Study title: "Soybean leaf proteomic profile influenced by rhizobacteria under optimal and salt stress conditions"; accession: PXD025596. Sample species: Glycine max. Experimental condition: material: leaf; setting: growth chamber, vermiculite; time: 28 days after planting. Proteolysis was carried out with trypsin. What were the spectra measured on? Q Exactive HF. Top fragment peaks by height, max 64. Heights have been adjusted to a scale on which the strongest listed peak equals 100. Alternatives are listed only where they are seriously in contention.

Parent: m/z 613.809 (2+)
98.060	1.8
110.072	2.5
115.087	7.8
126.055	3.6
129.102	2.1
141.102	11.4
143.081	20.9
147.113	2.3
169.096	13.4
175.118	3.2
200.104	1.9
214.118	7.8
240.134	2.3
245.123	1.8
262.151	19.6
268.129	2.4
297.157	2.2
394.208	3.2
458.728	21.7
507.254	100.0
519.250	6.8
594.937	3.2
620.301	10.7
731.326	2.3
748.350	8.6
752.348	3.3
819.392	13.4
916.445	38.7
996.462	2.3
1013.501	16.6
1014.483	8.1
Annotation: y_1 +R (175.118) | y_2 +S (262.151) | y_5 +AGE (519.250) | y_6 +T (620.301) | y_7 +Q (748.350) | y_8 +A (819.392) | y_9 +P (916.445) | y_9²⁺ (458.728) | y_10 +P (1013.501) | y_10²⁺ (507.254) | b_2 +AA (143.081) | b_3 +A (214.118) | y_2-NH3 (245.123) | y_7-NH3 (731.326) | y_10-NH3 (996.462) | a_2 (115.087) | internal AP-CO (141.102) | internal AP (169.096) | internal AQ (200.104) | internal AAP (240.134) | internal PAQ (297.157) | internal PPAQ (394.208)
ID: AAAPPAQTAGESR
Probability correct: 99%
Alternative assignments: nothing close
Monoisotopic mass: 1225.6051 Da | Explained intensity: 92% | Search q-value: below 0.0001 | Residues the ladder does not order: A9-E11